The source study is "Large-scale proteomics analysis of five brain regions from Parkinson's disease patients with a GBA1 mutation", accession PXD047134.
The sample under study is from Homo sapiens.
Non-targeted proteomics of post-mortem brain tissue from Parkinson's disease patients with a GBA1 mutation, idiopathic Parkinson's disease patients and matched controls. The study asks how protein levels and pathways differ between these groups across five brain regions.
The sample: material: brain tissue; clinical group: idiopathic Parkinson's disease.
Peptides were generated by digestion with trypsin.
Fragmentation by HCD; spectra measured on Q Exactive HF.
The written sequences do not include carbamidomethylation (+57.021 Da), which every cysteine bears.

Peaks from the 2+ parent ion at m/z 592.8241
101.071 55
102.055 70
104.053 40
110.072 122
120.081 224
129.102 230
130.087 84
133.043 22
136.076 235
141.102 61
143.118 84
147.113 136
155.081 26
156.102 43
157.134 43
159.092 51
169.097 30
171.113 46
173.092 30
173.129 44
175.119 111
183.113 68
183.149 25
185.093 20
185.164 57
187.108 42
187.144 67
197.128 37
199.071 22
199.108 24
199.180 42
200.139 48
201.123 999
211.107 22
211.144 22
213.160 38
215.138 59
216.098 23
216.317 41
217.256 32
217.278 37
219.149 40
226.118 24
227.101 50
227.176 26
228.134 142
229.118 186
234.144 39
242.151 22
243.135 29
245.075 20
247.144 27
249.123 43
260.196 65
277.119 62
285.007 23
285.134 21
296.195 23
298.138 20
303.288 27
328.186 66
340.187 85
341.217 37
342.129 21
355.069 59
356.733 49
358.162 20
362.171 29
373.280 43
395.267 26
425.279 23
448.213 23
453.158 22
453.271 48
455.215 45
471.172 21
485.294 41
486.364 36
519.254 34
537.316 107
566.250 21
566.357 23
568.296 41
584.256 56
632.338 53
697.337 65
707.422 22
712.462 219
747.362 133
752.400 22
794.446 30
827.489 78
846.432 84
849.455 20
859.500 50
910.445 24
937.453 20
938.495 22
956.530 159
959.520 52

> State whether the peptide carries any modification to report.
No, none to report.

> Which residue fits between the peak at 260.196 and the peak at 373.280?
Here the gap is 113.084, a match for leucine or isoleucine (L/I) with its residue mass of 113.084.

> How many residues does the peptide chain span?
Its length is 10 residues.

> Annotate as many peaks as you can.
147.113 y1, 260.196 y2, 373.280 y3, 486.364 y4, 712.462 y6, 356.733 y6(2+), 827.489 y7, 956.530 y8, 229.118 b2, 358.162 b3, 129.102 y1-H2O, 130.087 y1-NH3, 211.107 b2-H2O, 201.123 a2, 340.187 internal PEL, 342.129 internal EDP, 453.271 internal PELI, 455.215 internal IEDP, 471.172 internal EDPE, 566.357 internal PELII, 102.055 Imm-E

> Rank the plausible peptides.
{"DIEDPELIIK": "confident, 99%"}

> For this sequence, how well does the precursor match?
Calculation gives m/z 592.8241, hence an error of 0.0 ppm.

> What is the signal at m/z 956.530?
It is y8 at m/z 956.530: the last 8 residues (EDPELIIK), charge 1+.